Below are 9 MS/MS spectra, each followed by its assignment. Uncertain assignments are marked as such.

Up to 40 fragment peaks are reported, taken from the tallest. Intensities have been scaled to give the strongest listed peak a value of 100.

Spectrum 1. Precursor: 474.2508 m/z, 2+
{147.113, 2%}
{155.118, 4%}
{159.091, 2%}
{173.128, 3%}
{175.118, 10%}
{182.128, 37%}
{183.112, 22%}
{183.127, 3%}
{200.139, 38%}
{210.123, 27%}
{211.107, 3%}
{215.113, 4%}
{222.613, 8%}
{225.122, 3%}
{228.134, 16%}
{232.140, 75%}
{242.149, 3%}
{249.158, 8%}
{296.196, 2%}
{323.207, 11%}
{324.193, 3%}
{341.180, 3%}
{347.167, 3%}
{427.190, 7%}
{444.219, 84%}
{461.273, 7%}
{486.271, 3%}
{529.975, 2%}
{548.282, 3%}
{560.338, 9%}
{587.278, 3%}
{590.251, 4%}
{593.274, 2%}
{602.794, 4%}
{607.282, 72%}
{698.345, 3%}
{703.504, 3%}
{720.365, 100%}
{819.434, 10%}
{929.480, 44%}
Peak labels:
175.118  y1
200.139  a2
210.123  b2-H2O
211.107  b2-NH3
215.113  y2-NH3
222.613  y4++
228.134  b2
232.140  y2
323.207  b3-H2O
324.193  b3-NH3
347.167  y3
427.190  y4-NH3
444.219  y4
486.271  b4-H2O
590.251  y5-NH3
607.282  y5
698.345  b6-H2O
720.365  y6
819.434  y7
Candidate: QVIYPDGR
How sure: 0.99
Alternatives: none
Mods: none; Calculated mass: 946.4872 Da; Species: Homo sapiens; Precursor neutral mass: 946.487 Da

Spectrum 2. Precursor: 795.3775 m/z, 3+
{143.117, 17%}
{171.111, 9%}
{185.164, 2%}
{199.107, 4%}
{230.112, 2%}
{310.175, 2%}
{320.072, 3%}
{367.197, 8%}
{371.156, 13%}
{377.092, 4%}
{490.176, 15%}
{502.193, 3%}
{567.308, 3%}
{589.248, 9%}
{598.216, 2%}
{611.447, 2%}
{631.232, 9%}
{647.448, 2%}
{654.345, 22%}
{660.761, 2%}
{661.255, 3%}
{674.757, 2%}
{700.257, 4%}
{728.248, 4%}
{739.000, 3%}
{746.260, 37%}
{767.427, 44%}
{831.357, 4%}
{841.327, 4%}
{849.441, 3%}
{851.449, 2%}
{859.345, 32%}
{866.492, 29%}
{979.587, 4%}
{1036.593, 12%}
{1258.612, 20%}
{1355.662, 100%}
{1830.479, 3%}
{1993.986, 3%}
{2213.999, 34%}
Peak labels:
143.117  a2
171.111  b2
199.107  int(PT)
310.175  y2
320.072  int(PC[+119.0041])
367.197  y3
371.156  int(PTGD)
377.092  int(PC[+119.0041]G)
490.176  int(LPC[+119.0041]G)
502.193  int(PTGDM)
567.308  y5
589.248  int(PC[+119.0041]GLV)
631.232  int(PTGDME)
654.345  y6
767.427  y7
866.492  y8
979.587  y9
1036.593  y10
1258.612  y11
1355.662  y12
2213.999  y20
Candidate: AVPTGDMEDLPC[+119.0041]GLVLSSIGYK
How sure: 0.40
Alternatives: none
Precursor neutral mass: 2383.111 Da

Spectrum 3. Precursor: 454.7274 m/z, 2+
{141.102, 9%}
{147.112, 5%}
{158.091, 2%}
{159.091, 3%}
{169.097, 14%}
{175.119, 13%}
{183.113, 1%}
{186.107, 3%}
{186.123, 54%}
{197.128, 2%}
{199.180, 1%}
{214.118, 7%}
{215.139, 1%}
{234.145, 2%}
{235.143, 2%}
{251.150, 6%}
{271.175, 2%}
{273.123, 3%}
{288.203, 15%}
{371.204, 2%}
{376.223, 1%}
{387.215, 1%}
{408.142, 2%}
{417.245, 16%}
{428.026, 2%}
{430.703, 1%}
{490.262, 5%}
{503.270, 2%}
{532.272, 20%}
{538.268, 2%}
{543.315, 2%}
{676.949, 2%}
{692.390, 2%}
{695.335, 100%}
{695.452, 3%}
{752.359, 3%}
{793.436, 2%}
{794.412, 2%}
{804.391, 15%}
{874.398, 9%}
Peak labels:
158.091  y1-NH3
175.119  y1
186.123  a2
214.118  b2
271.175  y2-NH3
288.203  y2
408.142  int(YDE)
417.245  y3
532.272  y4
695.335  y5
Candidate: NVYDELR
How sure: 0.99
Alternatives: none
Mods: none; Calculated mass: 907.4399 Da; Species: Homo sapiens; Precursor neutral mass: 907.440 Da

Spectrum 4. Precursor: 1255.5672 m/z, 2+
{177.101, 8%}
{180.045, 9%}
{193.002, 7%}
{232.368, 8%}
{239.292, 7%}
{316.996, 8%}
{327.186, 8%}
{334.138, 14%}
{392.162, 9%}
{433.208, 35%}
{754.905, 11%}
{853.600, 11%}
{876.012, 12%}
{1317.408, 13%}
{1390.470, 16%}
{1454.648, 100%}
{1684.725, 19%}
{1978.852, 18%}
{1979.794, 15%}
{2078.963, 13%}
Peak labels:
177.101  a2
334.138  b3
433.208  b4
1454.648  y11
1684.725  y13
1978.852  y15
Candidate: GFEVVYMTEPIDEYC[+119.0041]VQQLK
How sure: 0.35
Alternatives: none
Precursor neutral mass: 2509.120 Da

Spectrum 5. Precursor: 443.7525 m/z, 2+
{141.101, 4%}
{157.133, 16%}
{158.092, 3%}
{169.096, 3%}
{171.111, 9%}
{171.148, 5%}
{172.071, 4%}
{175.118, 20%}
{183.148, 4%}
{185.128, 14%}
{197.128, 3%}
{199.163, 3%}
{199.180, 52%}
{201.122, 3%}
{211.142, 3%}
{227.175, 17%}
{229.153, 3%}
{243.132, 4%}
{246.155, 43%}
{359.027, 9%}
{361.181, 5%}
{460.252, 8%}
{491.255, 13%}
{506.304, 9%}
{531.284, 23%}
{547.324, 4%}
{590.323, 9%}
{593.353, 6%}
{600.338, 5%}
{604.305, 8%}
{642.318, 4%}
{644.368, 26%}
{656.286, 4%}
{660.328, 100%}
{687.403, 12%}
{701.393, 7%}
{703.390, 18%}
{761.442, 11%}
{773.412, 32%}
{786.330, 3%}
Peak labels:
158.092  y1-NH3
171.111  int(AV)
175.118  y1
199.180  a2
227.175  b2
243.132  int(LE)
246.155  y2
361.181  y3
460.252  y4
531.284  y5
642.318  y6-H2O
660.328  y6
773.412  y7
Candidate: LLEAVDAR
How sure: 0.99
Alternatives: none
Mods: none; Calculated mass: 885.4920 Da; Species: Homo sapiens; Precursor neutral mass: 885.490 Da

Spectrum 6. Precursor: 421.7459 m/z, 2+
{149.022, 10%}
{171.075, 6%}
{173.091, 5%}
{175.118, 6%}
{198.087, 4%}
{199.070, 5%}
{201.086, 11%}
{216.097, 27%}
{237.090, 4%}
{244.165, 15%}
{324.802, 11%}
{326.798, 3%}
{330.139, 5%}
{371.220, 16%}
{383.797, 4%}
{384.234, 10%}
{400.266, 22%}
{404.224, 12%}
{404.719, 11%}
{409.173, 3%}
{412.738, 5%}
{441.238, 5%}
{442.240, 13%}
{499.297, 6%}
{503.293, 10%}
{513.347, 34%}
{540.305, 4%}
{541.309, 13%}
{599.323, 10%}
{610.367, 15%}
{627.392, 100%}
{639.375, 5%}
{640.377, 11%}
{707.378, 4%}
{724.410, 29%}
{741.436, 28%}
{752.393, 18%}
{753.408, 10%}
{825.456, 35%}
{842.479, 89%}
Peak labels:
175.118  y1
198.087  b2-H2O
199.070  b2-NH3
216.097  b2
384.234  y3-H2O
412.738  parent-H2O++
441.238  b4
499.297  y4
540.305  b5
610.367  y5-NH3
627.392  y5
842.479  parent
Candidate: SQKPVQR
How sure: 0.95
Alternatives: none
Mods: none; Calculated mass: 841.4770 Da; Species: Homo sapiens; Precursor neutral mass: 841.477 Da

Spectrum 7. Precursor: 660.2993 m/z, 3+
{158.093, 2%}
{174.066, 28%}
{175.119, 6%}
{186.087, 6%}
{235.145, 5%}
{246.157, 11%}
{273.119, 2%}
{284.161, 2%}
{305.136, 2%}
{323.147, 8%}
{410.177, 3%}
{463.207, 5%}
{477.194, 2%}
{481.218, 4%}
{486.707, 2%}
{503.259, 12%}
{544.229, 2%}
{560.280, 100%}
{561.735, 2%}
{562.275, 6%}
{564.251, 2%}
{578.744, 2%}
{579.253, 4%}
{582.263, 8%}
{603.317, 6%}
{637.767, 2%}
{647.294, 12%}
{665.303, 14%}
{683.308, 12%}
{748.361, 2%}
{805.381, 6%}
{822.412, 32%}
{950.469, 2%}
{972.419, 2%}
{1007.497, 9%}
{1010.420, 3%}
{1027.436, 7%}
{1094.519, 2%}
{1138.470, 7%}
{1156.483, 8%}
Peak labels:
158.093  y1-NH3
175.119  y1
486.707  b8++
579.253  b10++
805.381  y6-NH3
822.412  y6
950.469  y7
972.419  b8
1007.497  y8
Candidate: QEEERQDGGQNESFK[Acetyl]R
How sure: 0.35
Alternatives: none
Precursor neutral mass: 1977.876 Da

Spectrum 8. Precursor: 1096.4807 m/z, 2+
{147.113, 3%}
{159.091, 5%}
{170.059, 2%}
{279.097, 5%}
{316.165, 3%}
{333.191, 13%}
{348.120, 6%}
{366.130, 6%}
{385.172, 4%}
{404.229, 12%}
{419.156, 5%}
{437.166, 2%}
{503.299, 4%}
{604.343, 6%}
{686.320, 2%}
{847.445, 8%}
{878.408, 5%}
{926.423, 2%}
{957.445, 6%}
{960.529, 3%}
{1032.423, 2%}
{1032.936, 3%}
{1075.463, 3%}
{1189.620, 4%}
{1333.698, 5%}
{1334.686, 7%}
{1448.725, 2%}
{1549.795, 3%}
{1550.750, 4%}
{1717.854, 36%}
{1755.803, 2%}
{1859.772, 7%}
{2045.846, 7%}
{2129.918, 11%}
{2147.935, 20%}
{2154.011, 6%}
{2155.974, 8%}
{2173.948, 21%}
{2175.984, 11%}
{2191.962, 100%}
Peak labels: -
Candidate: no confident match
Precursor neutral mass: 2190.947 Da

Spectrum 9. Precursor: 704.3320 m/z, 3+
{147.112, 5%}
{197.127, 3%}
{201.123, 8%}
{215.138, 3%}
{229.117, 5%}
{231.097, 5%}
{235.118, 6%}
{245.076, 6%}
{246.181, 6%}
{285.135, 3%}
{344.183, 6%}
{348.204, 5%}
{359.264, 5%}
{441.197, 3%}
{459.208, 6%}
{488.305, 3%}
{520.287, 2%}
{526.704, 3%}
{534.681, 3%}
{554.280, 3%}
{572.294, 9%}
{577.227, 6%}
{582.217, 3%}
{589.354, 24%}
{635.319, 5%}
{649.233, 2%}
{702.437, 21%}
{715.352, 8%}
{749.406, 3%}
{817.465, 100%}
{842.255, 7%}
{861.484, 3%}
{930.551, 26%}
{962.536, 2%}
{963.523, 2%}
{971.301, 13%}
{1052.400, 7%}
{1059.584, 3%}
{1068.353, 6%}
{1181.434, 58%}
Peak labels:
147.112  y1
197.127  int(LT-H2O)
201.123  int(ID-CO)
215.138  int(LT)
229.117  int(ID)
231.097  int(TE)
235.118  int(PH)
245.076  int(DE)
246.181  y2
285.135  int(HF)
344.183  int(LTE)
348.204  b3
359.264  y3
459.208  int(DLTE)
488.305  y4
526.704  b8++
582.217  b9-H2O++
589.354  y5
702.437  y6
715.352  b6
817.465  y7
930.551  y8
1052.400  b8
1059.584  y9
1181.434  b9
Candidate: IPHFGYC[Cysteinyl]DEIDLTELVK
How sure: 0.85
Alternatives: none
Mods: cysteinylation on C7; Calculated mass: 2109.9751 Da; Species: Homo sapiens; Precursor neutral mass: 2109.974 Da

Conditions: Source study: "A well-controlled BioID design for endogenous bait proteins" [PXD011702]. Species of origin: Homo sapiens. The study develops a BioID proximity-labelling design for endogenous p53 in which a T2A-BirA* module is knocked into the TP53 locus and a base editor converts T2A cleavage into a p53-BirA* fusion, giving isogenic control and bait populations. Endogenous-design samples are compared with forced overexpression of p53-BirA* and parental controls by label-free quantification after doxorubicin treatment, in biological triplicate. Peptides were generated by digestion with trypsin. The data come from Q Exactive. Charge deconvolution was applied to those fragments whose charge was readable.